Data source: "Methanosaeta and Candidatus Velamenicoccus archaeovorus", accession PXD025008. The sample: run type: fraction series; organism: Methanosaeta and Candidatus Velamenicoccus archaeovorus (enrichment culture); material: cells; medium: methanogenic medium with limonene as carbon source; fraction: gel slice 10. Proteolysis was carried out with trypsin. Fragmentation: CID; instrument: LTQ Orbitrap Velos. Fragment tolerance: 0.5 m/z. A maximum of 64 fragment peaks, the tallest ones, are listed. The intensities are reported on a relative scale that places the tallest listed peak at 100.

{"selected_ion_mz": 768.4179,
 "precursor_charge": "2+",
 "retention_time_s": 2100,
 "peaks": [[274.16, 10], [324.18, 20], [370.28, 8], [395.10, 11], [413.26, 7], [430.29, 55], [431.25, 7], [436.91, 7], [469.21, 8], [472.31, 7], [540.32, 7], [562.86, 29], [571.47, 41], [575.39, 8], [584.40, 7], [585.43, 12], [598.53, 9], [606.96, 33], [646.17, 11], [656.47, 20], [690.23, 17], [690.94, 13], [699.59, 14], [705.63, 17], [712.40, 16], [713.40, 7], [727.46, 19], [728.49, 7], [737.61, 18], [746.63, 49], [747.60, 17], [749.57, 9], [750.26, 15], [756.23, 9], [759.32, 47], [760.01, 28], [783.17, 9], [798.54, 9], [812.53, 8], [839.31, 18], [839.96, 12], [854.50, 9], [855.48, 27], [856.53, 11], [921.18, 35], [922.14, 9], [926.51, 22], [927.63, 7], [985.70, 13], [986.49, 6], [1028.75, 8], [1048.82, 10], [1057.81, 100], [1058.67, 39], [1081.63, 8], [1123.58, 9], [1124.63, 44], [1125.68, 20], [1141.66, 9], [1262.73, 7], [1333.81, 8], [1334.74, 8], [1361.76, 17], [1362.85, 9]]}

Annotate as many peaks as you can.
y2 at 274.16; y3 at 430.29; y9(2+) at 436.91; y10(2+) at 472.31; y12 at 1141.66; y12(2+) at 571.47; y13(2+) at 606.96; b3 at 324.18; b4 at 395.10; b14 at 1262.73; b15 at 1361.76; y3-NH3 at 413.26; y5-H2O at 584.40; y7-NH3 at 727.46; y9-H2O at 854.50; y9-NH3 at 855.48; y10-NH3 at 926.51; y12-H2O at 1123.58; y12-NH3 at 1124.63; b6-H2O at 575.39; b7-H2O at 646.17; y14(2+) or y6-NH3 at 656.47; precursor-H2O(2+) at 759.32; y3 M+1 at 431.25; y7-NH3 M+1 at 728.49; y9-NH3 M+1 at 856.53; y10-NH3 M+1 at 927.63; y12-NH3 M+1 at 1125.68; b15 M+1 at 1362.85

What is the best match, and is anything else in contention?
[Gln->pyro-Glu]-QIVAPTAGAAAGDRVR
Match confidence: confident, 99%
Lower-ranked matches: none in contention